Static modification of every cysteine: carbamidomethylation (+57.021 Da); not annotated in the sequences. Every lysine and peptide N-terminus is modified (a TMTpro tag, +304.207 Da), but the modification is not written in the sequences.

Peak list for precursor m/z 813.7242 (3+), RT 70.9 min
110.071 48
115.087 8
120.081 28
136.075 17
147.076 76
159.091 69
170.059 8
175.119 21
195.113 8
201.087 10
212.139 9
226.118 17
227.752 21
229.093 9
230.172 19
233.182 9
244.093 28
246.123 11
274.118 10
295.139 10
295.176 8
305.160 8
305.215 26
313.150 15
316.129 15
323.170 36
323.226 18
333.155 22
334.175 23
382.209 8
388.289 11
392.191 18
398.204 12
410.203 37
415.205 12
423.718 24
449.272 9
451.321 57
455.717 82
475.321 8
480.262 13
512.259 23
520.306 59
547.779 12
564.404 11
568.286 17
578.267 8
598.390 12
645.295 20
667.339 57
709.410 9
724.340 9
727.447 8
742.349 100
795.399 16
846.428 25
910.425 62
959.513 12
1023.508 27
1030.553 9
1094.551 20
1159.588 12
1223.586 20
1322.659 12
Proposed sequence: GSAM[+15.9949]QDLAEVNNFPPQSWQ
Confidence: confident
Runners-up: none in contention
Modifications: oxidation on M4
Molecular formula: C100[13C]7H160N26[15N]2O35S
Precursor error: +0.4 ppm
Bond coverage: 13 of 18
Neutral mass: 2438.151 Da
Fragment ions: 120.081 imm. F, 147.076 y1, 159.091 imm. W, 195.113 internal PP, 201.087 internal AE, 226.118 internal PQ, 229.093 internal NN, 244.093 internal QD, 246.123 internal SW-CO, 274.118 internal SW, 295.139 internal PQS-H2O, 305.215 whole tag, 313.150 internal PQS, 316.129 y2-NH3, 323.170 internal PPQ, 333.155 y2, 410.203 internal PPQS, 449.272 b2, 520.306 b3, 645.295 y5, 667.339 b4, 724.340 y6-H2O, 742.349 y6, 795.399 b5, 846.428 b6-CH4SO, 910.425 b6, 959.513 b7-CH4SO, 1023.508 b7, 1030.553 b8-CH4SO, 1094.551 b8, 1159.588 b9-CH4SO, 1223.586 b9, 1322.659 b10

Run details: Material from Homo sapiens was analysed. Conditions of this sample: material: cells. Protease for the digest: trypsin. Spectra were acquired by HCD fragmentation.